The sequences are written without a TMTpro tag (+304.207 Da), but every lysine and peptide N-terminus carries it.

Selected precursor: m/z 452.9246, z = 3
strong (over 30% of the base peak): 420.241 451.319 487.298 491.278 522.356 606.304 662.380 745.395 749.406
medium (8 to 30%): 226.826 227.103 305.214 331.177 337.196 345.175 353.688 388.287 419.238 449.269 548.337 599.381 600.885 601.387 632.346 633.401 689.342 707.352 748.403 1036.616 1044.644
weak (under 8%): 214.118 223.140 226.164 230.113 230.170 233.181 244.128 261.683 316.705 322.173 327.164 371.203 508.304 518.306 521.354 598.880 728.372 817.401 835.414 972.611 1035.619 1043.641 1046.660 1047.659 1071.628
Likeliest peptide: DADTQAK (confident, 99%)
Chemical formula: C45[13C]14H99N11[15N]4O20
Share of listed intensity explained: 44%
Bond coverage: 6 of 6
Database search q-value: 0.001
Taxon: Bdellovibrio bacteriovorus
Ion assignments:
m/z 451.32: y(1) +K
m/z 226.16: y(1)++
m/z 522.36: y(2) +A
m/z 261.68: y(2)++
m/z 420.24: b(1) +D
m/z 491.28: b(2) +A
m/z 606.30: b(3) +D
m/z 707.35: b(4) +T
m/z 835.41: b(5) +Q
m/z 689.34: b(4)-H2O
m/z 817.40: b(5)-H2O
m/z 230.11: internal TQ
m/z 305.21: cleaved tag

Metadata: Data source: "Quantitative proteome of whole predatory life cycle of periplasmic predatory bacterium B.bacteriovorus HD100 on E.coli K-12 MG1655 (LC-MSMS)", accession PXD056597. The material is from Bdellovibrio bacteriovorus HD100. The digest was prepared with trypsin. Run on Orbitrap Fusion Lumos.